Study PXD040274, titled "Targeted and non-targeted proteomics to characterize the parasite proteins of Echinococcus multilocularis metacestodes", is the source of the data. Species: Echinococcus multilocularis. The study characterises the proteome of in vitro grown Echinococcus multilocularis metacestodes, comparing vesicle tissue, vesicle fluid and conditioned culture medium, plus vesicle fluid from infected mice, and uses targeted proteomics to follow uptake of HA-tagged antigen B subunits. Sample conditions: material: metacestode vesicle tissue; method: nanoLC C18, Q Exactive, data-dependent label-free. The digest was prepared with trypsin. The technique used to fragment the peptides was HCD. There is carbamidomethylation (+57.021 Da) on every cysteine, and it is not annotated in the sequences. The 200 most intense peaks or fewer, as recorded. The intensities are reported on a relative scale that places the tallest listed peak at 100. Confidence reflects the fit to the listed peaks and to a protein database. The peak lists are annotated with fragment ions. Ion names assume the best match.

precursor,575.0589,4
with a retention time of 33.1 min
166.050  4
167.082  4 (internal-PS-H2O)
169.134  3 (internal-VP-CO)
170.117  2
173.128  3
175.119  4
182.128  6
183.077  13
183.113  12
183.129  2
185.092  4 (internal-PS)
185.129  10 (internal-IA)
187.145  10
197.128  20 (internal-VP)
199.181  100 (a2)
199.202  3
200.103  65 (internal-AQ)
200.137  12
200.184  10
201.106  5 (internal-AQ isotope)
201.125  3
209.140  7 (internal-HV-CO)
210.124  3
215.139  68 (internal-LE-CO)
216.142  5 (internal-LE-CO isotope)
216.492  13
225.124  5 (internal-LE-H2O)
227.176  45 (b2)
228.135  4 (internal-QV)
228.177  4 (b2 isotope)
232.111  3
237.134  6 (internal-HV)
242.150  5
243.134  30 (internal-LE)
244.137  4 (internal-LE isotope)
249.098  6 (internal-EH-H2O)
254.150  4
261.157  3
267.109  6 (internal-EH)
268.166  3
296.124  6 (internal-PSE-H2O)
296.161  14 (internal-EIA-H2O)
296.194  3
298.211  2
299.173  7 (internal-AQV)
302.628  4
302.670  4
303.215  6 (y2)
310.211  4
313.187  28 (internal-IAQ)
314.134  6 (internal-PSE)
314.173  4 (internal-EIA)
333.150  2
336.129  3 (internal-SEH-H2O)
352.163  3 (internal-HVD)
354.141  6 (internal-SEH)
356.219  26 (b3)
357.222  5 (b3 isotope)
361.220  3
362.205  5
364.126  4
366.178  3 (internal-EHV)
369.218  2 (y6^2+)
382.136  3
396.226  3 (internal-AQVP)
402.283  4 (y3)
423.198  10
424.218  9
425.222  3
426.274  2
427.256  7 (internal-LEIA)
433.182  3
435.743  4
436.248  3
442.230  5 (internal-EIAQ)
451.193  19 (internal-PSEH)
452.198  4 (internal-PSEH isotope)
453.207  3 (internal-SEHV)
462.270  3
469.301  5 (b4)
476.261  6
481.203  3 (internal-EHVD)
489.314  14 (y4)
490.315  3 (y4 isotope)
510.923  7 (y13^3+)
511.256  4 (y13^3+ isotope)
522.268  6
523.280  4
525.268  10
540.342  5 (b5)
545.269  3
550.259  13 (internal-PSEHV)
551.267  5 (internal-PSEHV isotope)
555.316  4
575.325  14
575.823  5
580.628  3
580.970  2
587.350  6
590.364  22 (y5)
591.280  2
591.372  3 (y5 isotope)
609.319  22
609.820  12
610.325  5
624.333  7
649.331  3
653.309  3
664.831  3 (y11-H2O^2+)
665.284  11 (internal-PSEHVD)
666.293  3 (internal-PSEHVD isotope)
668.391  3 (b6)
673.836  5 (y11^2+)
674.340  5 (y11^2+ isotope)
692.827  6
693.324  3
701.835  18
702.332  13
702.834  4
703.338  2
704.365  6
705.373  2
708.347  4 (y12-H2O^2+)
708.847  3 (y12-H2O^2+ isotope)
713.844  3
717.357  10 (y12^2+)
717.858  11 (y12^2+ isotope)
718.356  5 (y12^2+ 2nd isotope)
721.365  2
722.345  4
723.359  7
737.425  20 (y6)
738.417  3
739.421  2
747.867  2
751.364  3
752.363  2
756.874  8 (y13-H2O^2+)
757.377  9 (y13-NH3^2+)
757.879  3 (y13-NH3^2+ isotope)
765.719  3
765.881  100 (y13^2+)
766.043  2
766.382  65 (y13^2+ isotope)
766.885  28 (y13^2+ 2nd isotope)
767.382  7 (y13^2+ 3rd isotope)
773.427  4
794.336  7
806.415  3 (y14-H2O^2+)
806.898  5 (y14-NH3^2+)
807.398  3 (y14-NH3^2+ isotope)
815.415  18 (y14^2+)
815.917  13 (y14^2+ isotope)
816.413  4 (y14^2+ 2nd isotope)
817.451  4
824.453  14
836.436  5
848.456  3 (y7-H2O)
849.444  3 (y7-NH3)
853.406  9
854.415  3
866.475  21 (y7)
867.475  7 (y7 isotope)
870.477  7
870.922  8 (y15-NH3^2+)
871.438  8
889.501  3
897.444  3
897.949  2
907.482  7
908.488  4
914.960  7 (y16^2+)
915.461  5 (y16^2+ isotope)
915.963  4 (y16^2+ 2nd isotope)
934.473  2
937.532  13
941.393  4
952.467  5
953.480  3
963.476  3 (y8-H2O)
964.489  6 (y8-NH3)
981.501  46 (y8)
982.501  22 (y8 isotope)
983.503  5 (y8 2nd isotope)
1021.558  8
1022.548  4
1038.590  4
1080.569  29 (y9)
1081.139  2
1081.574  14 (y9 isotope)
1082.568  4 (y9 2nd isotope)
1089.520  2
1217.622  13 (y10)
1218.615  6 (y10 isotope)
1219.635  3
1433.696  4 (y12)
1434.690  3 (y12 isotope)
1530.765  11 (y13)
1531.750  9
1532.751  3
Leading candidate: LLEIAQVPSEHVDEFTSVRK
Estimated confidence: very high, 99%
PTMs: none
Elemental formula: C102H165N27O33
Precursor mass error: +0.1 ppm
Source protein: UTP--glucose-1-phosphate uridylyltransferase (EmuJ_000843500, A0A068Y7S5)
Observed mass: 2296.206 Da